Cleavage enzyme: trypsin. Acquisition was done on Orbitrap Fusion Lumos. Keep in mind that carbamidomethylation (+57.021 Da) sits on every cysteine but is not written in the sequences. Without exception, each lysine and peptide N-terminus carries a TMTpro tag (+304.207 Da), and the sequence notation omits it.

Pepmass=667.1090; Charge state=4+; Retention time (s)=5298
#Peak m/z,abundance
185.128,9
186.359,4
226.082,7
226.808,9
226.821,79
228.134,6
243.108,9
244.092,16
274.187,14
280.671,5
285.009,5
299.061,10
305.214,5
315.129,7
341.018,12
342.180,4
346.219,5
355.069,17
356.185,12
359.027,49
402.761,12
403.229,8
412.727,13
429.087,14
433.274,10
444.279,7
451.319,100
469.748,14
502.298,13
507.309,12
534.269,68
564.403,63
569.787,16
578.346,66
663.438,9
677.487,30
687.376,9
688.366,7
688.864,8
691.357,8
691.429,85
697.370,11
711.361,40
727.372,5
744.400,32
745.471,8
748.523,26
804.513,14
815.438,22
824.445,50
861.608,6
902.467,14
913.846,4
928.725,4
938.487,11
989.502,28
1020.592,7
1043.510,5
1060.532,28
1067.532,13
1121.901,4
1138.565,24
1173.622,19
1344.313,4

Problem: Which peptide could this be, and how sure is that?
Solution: TTALLTDMNQVLASSAGNAVEVR (prob. 99%)

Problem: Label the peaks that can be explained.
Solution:
m/z 243.108: int. AGN
m/z 274.187: y(2)
m/z 305.214: intact tag
m/z 403.229: y(3)
m/z 502.298: y(4)
m/z 507.309: b(2)
m/z 578.346: b(3)
m/z 663.438: a(4)
m/z 687.376: y(6)
m/z 691.429: b(4)
m/z 727.372: y(7)-NH3
m/z 744.400: y(7)
m/z 804.513: b(5)
m/z 815.438: y(8)
m/z 902.467: y(9)
m/z 989.502: y(10)
m/z 1020.592: b(7)
m/z 1043.510: y(11)-NH3
m/z 1060.532: y(11)
m/z 1173.622: y(12)
Further peaks fit a co-eluting peptide: QYDINEAIALLK, charge 3, m/z 667.06; its peaks: y(1) 451.319, y(2) 564.403, y(3) 677.487, b(3) 711.361, y(4) 748.523, b(4) 824.445, y(5) 861.608, b(5) 938.487, b(6) 1067.532, b(7) 1138.565